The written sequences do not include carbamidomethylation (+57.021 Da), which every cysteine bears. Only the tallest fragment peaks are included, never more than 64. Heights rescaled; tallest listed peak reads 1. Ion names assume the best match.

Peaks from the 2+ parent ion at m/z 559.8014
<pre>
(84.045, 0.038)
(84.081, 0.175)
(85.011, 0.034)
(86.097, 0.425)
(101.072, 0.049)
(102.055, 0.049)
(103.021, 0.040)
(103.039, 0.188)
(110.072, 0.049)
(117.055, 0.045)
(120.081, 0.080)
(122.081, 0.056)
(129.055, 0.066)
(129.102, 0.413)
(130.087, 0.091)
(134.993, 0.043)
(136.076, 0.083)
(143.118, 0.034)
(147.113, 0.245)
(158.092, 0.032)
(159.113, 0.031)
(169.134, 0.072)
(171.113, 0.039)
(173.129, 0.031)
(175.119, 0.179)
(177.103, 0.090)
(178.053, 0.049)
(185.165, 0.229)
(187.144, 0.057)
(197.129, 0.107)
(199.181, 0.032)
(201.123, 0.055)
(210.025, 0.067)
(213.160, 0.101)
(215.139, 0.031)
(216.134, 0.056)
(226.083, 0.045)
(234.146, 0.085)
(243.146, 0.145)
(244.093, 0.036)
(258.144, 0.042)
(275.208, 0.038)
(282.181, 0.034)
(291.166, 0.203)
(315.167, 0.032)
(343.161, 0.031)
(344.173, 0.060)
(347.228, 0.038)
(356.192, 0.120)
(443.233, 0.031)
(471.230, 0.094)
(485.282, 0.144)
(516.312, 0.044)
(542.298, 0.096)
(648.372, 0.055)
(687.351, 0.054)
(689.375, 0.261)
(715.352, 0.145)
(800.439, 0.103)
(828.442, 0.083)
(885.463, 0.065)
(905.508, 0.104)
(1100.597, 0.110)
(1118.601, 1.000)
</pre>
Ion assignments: Imm-E-H2O at 84.045 | Imm-K-NH3 at 84.081 | Imm-L/I at 86.097 | Imm-Q at 101.072 | Imm-E at 102.055 | Imm-F at 120.081 | y1-H2O at 129.102 | y1-NH3 at 130.087 | y1 at 147.113 | y2-H2O at 216.134 | y2 at 234.146 | internal IGS at 258.144 | y3 at 291.166 | b8²⁺ at 443.233 | b4 at 471.230 | y6 at 648.372 | b6 at 715.352 | a7 at 800.439 | b7 at 828.442 | b8 at 885.463 | p at 1118.601
Call: GRQEPFIGSK (confident)
PTMs: none
Precursor error: +0.2 ppm
Matched intensity: 52%
Residues whose order the peaks leave open: G1-E4, P5-F6

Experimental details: Species in the dataset: Chlamydomonas reinhardtii and Saccharomyces cerevisiae. Experimental condition: material: cell lysate; medium: full medium with 2% glucose; extract: GFP-Trap co-immunoprecipitation, on-bead tryptic digest. Digestion protease: trypsin. Measured on Q Exactive HF. Fragments with a clear isotope pattern were recalculated as singly charged ions.